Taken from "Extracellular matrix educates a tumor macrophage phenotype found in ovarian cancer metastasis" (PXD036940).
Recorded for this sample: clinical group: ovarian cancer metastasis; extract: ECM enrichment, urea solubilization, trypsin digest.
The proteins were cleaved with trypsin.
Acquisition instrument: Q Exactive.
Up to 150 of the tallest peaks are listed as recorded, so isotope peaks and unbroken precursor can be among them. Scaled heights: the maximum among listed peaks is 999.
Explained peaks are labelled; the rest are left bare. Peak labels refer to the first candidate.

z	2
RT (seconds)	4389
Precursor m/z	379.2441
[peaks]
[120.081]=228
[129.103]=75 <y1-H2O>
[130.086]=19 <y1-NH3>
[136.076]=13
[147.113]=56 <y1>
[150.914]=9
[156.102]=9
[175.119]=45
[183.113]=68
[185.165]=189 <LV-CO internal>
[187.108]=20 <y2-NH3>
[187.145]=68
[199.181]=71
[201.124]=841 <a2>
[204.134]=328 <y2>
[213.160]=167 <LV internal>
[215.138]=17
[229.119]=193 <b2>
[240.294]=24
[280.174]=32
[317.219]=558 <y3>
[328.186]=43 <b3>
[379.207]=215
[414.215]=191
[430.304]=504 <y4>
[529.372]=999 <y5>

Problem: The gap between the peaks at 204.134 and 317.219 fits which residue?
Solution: Between the peaks lies a gap of 113.085, matching leucine or isoleucine (L/I), for which the residue mass is 113.084.

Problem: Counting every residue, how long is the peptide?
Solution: 7 residues.

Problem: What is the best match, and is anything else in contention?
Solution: DLVLLGK
Match probability: 98%

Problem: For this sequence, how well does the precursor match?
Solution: Since the calculated m/z is 379.2445, the error works out to -1.2 ppm.

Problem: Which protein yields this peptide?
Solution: Electron transfer flavoprotein subunit beta (ETFB, P38117), residues 118 to 124 (not unique: other genes encoding it, 1).